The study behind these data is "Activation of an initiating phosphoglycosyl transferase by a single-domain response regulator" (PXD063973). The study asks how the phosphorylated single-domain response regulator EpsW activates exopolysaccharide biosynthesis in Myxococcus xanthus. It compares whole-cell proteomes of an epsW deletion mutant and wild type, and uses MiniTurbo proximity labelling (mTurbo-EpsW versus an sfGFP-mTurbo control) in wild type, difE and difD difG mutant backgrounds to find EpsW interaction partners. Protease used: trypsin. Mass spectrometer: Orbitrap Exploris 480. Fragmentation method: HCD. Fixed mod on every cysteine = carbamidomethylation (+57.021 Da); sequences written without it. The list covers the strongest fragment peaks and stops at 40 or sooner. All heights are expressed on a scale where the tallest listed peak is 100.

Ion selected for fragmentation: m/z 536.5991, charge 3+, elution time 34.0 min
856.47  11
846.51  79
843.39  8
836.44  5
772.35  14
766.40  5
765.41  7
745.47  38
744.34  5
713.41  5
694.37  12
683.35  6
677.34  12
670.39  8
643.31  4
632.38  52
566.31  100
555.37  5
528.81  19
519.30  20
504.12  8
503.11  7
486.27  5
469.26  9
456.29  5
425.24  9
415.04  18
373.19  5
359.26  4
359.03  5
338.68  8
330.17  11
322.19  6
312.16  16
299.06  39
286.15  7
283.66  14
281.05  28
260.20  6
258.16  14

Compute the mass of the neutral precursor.
1606.775 Da, calculated as (m/z − 1.00728) × 3.

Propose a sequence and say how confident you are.
  WVLDEEAAQPFFR, probability 0.99

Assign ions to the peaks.
322.19: y2 | 469.26: y3 | 566.31: y4 | 283.66: y4^2+ | 694.37: y5 | 765.41: y6 | 836.44: y7 | 286.15: b2 | 643.31: b5 | 772.35: b6 | 843.39: b7 | 677.34: y5-17 | 258.16: a2

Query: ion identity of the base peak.
m/z 566.31 is identified as y4, representing the last 4 residues (PFFR), charge 1+.

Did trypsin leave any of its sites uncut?
Missed sites: 0.

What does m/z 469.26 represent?
The peak at m/z 469.26 is y3: the last 3 residues (FFR), charge 1+.

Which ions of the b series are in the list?
b2, b5, b6 and b7.